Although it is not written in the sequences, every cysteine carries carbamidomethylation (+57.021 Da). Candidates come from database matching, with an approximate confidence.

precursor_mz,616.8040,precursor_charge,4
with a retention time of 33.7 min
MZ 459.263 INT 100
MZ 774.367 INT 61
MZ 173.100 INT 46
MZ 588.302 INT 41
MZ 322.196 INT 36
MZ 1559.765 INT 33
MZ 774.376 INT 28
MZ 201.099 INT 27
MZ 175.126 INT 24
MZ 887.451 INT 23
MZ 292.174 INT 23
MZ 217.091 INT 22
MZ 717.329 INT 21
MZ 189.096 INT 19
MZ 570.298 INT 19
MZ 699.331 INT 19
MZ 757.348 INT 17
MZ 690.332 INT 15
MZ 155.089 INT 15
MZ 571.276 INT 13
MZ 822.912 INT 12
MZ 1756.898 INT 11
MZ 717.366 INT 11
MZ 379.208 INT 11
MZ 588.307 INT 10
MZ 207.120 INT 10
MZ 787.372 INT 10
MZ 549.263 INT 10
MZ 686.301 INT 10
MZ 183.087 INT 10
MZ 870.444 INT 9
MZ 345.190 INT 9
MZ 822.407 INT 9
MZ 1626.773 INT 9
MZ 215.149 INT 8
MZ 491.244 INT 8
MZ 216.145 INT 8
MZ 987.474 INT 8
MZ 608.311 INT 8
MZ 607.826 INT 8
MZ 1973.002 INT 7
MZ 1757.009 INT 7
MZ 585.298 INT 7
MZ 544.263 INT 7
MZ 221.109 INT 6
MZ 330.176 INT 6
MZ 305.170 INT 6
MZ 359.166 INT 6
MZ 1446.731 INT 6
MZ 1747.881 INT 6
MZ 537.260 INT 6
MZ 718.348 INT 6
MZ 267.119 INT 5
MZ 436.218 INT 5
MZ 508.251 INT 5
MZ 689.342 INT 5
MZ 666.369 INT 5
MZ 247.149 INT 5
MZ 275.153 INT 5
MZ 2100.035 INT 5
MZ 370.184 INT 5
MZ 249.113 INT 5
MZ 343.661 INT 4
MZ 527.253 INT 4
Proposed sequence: EAYKSEIAHRYNDLGEEHFR 99%
Modifications: none; Intensity explained: 74%; Bonds covered: 12 of 19; Protein: Albumin (ALB, P49822); Species: Canis lupus; Residues the ladder does not order: E1-A2, Y3-K4, S5-E6, A8-H9, R10-D13
Matched peaks: 173.100 a2 | 175.126 y1 | 183.087 b2-H2O | 189.096 int(SE-CO) | 201.099 b2 | 217.091 int(SE) | 267.119 int(EH) | 292.174 int(YK) | 305.170 y2-NH3 | 322.196 y2 | 330.176 int(SEI) | 345.190 int(KSE) | 359.166 y5²⁺ | 379.208 int(YKS) | 459.263 y3 | 508.251 int(YKSE) | 570.298 y4-H2O | 571.276 y4-NH3 | 588.302 y4 | 690.332 b6-H2O | 699.331 y5-H2O | 717.329 y5 | 718.348 y11²⁺ | 757.348 y6-NH3 | 774.367 y6 | 822.407 y13²⁺ | 822.912 y13²⁺ M+1 | 870.444 y7-NH3 | 887.451 y7 | 1559.765 b13-H2O | 1626.773 y13-NH3 | 1747.881 b15 | 1756.898 y14 | 1973.002 y16

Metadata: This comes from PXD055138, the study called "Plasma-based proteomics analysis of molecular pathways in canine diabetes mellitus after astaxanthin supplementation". The sample was prepared from Canis lupus familiaris. Cleavage enzyme: trypsin.